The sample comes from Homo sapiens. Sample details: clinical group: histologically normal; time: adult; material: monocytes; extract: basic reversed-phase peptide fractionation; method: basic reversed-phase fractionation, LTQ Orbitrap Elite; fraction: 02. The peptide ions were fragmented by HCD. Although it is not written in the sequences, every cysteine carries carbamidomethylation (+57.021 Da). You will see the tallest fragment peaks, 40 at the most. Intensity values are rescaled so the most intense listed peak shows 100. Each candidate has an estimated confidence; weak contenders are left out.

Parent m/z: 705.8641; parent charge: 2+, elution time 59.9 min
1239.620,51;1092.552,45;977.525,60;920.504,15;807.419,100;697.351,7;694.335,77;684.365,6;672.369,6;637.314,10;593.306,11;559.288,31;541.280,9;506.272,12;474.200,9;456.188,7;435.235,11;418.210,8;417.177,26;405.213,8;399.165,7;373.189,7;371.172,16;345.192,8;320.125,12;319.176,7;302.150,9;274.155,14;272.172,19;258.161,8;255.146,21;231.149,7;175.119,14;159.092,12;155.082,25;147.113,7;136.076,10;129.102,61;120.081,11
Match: (carb)-KFDGILGMAYPR (prob. 99%)
PTMs: carbamylation on the N-terminus
Precursor mass error: +0.8 ppm
Species: Homo sapiens
Precursor neutral mass: 1409.714 Da
Peak identities: 175.12 -> y1, 272.17 -> y2, 435.24 -> y3, 506.27 -> y4, 637.31 -> y5, 694.34 -> y6, 807.42 -> y7, 920.50 -> y8, 977.53 -> y9, 1092.55 -> y10, 1239.62 -> y11, 319.18 -> b2, 255.15 -> y2-NH3, 418.21 -> y3-NH3, 302.15 -> b2-NH3, 417.18 -> b3-NH3, 474.20 -> b4-NH3, 697.35 -> precursor-NH3++, 320.13 -> internal-FDG, 373.19 -> internal-LGMA, 120.08 -> Imm-F, 136.08 -> Imm-Y